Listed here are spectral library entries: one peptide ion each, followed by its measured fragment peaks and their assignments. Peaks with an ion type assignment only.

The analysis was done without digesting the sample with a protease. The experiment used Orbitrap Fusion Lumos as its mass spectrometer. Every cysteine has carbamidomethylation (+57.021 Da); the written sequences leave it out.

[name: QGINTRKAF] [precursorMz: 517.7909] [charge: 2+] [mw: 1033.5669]
m/z,I,annotation
101.07,0.050,a1
120.08,0.125,immonium F
166.09,0.151,y1
168.08,0.096,b2-H2O
169.06,0.040,b2-NH3
186.09,0.136,b2
237.12,0.088,y2
282.14,0.049,b3-NH3
299.17,0.095,b3
365.22,0.053,y3
386.25,0.041,int TRK
521.32,0.094,y4
622.37,0.256,y5
653.34,0.084,b6-NH3
670.36,0.086,b6
719.38,0.176,y6-NH3
736.41,0.925,y6
780.45,0.140,b7-H2O
781.43,0.226,b7-NH3
798.46,0.078,b7
841.50,0.054,a8
849.49,0.474,y7
851.48,0.128,b8-H2O
852.47,0.639,b8-NH3
869.49,0.437,b8
906.51,0.614,y8
1034.57,1.000,p
Estimated probability: 99%